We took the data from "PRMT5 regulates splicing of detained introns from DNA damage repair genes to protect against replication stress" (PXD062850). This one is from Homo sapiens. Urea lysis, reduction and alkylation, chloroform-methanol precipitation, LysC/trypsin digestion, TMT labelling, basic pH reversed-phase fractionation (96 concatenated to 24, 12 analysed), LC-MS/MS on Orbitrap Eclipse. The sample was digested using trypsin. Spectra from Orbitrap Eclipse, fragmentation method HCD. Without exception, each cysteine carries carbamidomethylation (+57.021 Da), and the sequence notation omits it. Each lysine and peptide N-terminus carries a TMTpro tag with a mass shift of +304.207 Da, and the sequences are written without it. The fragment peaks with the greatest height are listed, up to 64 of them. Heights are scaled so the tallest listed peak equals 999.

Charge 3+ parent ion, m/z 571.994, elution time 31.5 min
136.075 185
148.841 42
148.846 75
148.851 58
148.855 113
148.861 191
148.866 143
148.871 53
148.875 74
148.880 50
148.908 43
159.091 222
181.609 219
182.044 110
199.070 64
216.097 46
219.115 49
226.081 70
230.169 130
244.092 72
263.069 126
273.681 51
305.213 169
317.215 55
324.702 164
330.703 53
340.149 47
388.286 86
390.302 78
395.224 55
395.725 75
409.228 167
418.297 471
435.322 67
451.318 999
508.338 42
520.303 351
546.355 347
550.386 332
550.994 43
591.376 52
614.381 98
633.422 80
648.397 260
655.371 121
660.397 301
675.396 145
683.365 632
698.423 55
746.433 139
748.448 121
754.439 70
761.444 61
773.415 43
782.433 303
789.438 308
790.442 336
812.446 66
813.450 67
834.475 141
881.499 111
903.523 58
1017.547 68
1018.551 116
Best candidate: LQNELDM[+15.9949]VK
Confidence in the match: high
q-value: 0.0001
Organism: Homo sapiens
Precursor neutral mass: 1712.960 Da
Identified fragments:
136.075 185 ?
148.841 42 ?
148.846 75 ?
148.851 58 ?
148.855 113 ?
148.861 191 ?
148.866 143 ?
148.871 53 ?
148.875 74 ?
148.880 50 ?
148.908 43 ?
159.091 222 ?
181.609 219 ?
182.044 110 ?
199.070 64 ?
216.097 46 ?
219.115 49 ?
226.081 70 ?
230.169 130 ?
244.092 72 ?
263.069 126 ?
273.681 51 ?
305.213 169 cleaved tag
317.215 55 ?
324.702 164 ?
330.703 53 ?
340.149 47 ?
388.286 86 ?
390.302 78 a1
395.224 55 ?
395.725 75 ?
409.228 167 ?
418.297 471 b1
435.322 67 ?
451.318 999 y1
508.338 42 ?
520.303 351 ?
546.355 347 b2
550.386 332 y2
550.994 43 ?
591.376 52 ?
614.381 98 ?
633.422 80 y3-CH4SO
648.397 260 ?
655.371 121 ?
660.397 301 b3
675.396 145 ?
683.365 632 ?
698.423 55 ?
746.433 139 ?
748.448 121 y4-CH4SO
754.439 70 ?
761.444 61 a4
773.415 43 ?
782.433 303 ?
789.438 308 b4
790.442 336 ?
812.446 66 y4
813.450 67 y4+i
834.475 141 ?
881.499 111 ?
903.523 58 ?
1017.547 68 b6
1018.551 116 ?